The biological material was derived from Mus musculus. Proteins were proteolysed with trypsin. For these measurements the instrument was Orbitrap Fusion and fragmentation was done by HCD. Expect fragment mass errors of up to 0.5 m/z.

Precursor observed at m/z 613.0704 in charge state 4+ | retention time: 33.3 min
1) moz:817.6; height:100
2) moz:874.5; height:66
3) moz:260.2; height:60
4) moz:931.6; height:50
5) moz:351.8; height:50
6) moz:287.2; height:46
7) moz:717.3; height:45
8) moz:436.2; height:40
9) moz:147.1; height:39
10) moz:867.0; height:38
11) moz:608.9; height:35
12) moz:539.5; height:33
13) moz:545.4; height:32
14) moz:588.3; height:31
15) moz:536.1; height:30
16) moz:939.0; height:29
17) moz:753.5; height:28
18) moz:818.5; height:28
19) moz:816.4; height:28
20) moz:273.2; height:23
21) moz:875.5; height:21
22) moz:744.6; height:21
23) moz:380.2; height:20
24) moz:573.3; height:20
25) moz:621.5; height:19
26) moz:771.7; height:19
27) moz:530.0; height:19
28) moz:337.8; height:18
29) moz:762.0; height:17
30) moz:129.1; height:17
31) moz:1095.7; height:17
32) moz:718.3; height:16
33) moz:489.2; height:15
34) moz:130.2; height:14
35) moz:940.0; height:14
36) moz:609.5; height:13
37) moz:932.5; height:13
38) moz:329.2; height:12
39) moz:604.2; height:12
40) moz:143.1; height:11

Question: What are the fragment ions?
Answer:
- y1 +K, 147.1
- y2 +I, 260.2
- y4 +ND, 489.2
- y5 +V, 588.3
- y6 +E, 717.3
- y7 +V, 816.4
- y16++, 874.5
- y17++ +E, 939.0
- y21+++, 771.7
- b4, 436.2
- b5 +H, 573.3
- b5++, 287.2
- b6++ +E, 351.8
- b7++ +G, 380.2
- b14++, 753.5
- b15++ +Q, 817.6
- b16++ +V, 867.0
- b17++ +E, 931.6
- b17+++, 621.5
- b20++ +VND, 1095.7
- y1-H2O, 129.1
- b14-H2O++, 744.6
- precursor-H2O++++, 608.9
- y6 M+1, 718.3

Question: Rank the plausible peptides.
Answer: {"HGLQHEGIFRVSGSQVEVNDIK": 0.99}

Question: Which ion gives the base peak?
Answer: mz=817.6; ion=b15++; description=the first 15 residues (HGLQHEGIFRVSGSQ), charge 2+